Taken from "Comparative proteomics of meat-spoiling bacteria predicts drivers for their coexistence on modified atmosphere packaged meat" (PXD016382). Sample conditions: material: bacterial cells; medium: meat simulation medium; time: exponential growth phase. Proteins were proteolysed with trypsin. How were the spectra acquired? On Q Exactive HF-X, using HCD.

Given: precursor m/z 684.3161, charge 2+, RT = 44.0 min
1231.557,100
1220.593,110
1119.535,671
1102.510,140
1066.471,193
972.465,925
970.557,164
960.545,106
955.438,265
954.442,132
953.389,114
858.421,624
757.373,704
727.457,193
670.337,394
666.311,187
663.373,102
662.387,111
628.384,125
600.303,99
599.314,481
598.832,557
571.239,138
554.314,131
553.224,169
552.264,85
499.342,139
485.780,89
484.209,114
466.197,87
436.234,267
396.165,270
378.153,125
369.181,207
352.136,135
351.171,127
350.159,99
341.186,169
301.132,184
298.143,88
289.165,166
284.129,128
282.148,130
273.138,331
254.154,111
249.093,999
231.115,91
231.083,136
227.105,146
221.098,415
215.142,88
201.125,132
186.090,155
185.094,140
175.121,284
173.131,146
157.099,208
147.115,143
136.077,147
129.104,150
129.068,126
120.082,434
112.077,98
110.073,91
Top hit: M(+15.99)TFNTSAYFNR, 0.99
Modifications: oxidation on M1 | Chemical formula: C60H86N16O19S | Precursor error: +14.7 ppm | Matched intensity: 51% | Cleavages seen: 9 of 10 | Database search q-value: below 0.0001 | Order not fixed by the main ion series: A7-Y8
Identified fragments:
imm. F	120.08
imm. Y	136.08
y1	175.12
b2-CH4SO	185.09
a2	221.10
b2-H2O	231.08
b2	249.09
y2	289.17
b3-H2O	378.15
b3	396.17
y3	436.23
y5	670.34
y6	757.37
y7	858.42
y8-NH3	955.44
y8	972.47
y9-NH3	1102.51
y9	1119.54
y10	1220.59